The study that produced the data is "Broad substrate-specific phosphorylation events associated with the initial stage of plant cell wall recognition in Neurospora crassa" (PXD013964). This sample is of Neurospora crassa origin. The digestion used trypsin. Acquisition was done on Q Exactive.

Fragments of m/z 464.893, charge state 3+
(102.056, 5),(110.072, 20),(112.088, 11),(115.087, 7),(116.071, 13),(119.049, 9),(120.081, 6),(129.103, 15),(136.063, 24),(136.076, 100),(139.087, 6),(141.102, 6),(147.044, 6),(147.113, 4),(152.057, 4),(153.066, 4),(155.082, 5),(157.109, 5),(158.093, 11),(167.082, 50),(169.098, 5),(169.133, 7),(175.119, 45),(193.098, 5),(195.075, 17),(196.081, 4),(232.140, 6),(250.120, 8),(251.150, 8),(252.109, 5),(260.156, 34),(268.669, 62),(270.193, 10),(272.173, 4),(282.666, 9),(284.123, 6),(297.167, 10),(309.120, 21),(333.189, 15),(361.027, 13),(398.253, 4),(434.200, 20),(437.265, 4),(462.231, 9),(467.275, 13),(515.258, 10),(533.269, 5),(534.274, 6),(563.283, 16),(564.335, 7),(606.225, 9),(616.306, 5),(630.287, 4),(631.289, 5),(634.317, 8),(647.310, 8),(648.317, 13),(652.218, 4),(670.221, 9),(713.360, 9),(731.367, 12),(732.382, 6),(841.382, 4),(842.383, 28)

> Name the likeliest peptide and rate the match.
RLQS[Phospho]PPATEASR
Estimated probability: 0.99
Competing matches: none

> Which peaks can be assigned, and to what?
ion	m/z
imm. E	102.056
imm. R-NH3	112.088
y1-H2O	157.109
y1-NH3	158.093
y1	175.119
b2	270.193
b5-H3PO4 2+	282.666
y3	333.189
b3	398.253
y4	462.231
b4-H3PO4	467.275
y5	563.283
y6-H2O	616.306
y6	634.317
y7-H2O	713.360
y7	731.367

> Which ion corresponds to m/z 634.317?
The peak at m/z 634.317 is the ion y6, which here means the last 6 residues (ATEASR), charge 1+.

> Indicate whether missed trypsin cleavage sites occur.
After R1; 1 in total.